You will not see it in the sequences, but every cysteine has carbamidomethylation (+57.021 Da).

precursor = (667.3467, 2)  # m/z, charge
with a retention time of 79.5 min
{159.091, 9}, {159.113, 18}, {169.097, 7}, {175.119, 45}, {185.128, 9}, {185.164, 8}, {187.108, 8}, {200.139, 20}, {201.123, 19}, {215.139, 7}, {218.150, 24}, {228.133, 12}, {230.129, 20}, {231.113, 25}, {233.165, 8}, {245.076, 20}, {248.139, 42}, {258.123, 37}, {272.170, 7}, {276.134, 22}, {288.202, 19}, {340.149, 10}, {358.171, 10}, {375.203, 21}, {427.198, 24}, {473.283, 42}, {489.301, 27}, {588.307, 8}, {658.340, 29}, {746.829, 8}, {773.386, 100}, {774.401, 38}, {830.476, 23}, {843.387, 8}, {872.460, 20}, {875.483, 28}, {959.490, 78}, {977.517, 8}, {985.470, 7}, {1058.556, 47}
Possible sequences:
1. QFVSVGQDQGLR, firm, 99%
PTMs: none; Molecular formula: C57H92N18O19; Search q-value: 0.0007; Neutral mass: 1332.679 Da
Annotated peaks:
{159.091, 9} = ?, {159.113, 18} = internal VS-CO, {169.097, 7} = internal VS-H2O, {175.119, 45} = y1, {185.128, 9} = ?, {185.164, 8} = ?, {187.108, 8} = internal VS, {200.139, 20} = ?, {201.123, 19} = ?, {215.139, 7} = ?, {218.150, 24} = ?, {228.133, 12} = ?, {230.129, 20} = ?, {231.113, 25} = ?, {233.165, 8} = ?, {245.076, 20} = ?, {248.139, 42} = a2, {258.123, 37} = b2-H2O, {272.170, 7} = ?, {276.134, 22} = b2, {288.202, 19} = y2, {340.149, 10} = ?, {358.171, 10} = b3-NH3, {375.203, 21} = b3, {427.198, 24} = ?, {473.283, 42} = y4, {489.301, 27} = ?, {588.307, 8} = y5, {658.340, 29} = parent-H2O 2+, {746.829, 8} = ?, {773.386, 100} = y7, {774.401, 38} = ?, {830.476, 23} = ?, {843.387, 8} = ?, {872.460, 20} = y8, {875.483, 28} = ?, {959.490, 78} = y9, {977.517, 8} = ?, {985.470, 7} = ?, {1058.556, 47} = y10

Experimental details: Proteolysis was carried out with trypsin. Which instrument? Orbitrap Fusion.